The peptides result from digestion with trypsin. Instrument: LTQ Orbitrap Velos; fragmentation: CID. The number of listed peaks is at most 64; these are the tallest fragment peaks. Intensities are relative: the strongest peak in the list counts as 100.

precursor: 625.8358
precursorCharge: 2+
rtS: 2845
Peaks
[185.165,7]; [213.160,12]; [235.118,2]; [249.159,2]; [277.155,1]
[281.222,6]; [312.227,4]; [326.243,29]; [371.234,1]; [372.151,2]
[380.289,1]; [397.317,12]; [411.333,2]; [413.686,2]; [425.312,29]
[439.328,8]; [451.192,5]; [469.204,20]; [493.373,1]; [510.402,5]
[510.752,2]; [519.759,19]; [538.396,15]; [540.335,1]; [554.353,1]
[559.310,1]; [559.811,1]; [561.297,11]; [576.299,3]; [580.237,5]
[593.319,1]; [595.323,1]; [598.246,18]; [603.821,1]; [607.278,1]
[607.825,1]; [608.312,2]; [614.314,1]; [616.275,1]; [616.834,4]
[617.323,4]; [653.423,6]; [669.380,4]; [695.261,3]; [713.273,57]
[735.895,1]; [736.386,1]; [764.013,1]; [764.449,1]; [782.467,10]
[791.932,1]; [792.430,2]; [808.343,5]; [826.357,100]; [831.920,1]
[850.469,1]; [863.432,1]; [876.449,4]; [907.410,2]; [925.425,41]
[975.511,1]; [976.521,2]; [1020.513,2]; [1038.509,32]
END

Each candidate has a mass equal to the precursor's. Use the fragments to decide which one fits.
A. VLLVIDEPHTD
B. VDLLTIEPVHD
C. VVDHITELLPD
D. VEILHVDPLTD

Option: A; peptide: VLLVIDEPHTD. Ion matches (b and y): 17 for A, 2 for B, 2 for C and 2 for D.

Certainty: 99%
Labelled peaks:
  185.17 a2
  213.16 b2
  235.12 int PH
  326.24 b3
  372.15 y3
  397.32 a4
  413.69 y7++
  425.31 b4
  439.33 int LLVI
  451.19 y4-H2O
  469.20 y4
  510.40 a5
  510.75 y9-H2O++
  519.76 y9++
  538.40 b5
  559.31 b10++
  559.81 b10++ M+1
  576.30 y10++
  580.24 y5-H2O
  598.25 y5
  616.83 precursor-H2O++
  617.32 precursor-NH3++
  653.42 b6
  695.26 y6-H2O
  713.27 y6
  764.45 b7-H2O
  782.47 b7
  808.34 y7-H2O
  826.36 y7
  907.41 y8-H2O
  925.43 y8
  1038.51 y9